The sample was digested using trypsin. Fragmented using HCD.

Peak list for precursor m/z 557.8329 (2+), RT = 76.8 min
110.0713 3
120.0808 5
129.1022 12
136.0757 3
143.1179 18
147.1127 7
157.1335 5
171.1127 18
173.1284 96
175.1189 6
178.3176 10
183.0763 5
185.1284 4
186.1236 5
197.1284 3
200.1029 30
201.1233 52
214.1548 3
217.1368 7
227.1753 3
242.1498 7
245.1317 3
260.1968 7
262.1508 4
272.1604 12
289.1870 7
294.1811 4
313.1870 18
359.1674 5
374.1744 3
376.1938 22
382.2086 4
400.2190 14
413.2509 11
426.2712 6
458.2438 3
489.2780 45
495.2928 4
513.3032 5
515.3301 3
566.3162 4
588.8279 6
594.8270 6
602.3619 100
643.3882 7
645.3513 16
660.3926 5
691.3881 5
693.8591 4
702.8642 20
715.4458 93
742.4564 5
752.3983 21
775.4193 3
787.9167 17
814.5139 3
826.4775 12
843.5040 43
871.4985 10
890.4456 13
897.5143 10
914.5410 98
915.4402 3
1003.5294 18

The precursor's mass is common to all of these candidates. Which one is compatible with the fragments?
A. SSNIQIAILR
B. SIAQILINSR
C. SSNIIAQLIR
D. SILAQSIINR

Best fit: B
Series b and y, matched ions: 1 for A, 12 for B, 1 for C and 6 for D.

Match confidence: 99%
Peak identities: 175.1189 [y(1)+], 262.1508 [y(2)+], 376.1938 [y(3)+], 489.2780 [y(4)+], 602.3619 [y(5)+], 715.4458 [y(6)+], 843.5040 [y(7)+], 914.5410 [y(8)+], 201.1233 [b(2)+], 272.1604 [b(3)+], 400.2190 [b(4)+], 513.3032 [b(5)+], 359.1674 [y(3)-NH3+], 826.4775 [y(7)-NH3+], 413.2509 [y(7)-H2O++], 897.5143 [y(8)-NH3+], 382.2086 [b(4)-H2O+], 495.2928 [b(5)-H2O+], 173.1284 [a(2)+], 157.1335 [internal IA-CO], 185.1284 [internal IA], 200.1029 [internal AQ], 214.1548 [internal QI-CO], 227.1753 [internal IL], 242.1498 [internal QI], 313.1870 [internal IAQ], 426.2712 [internal IAQI]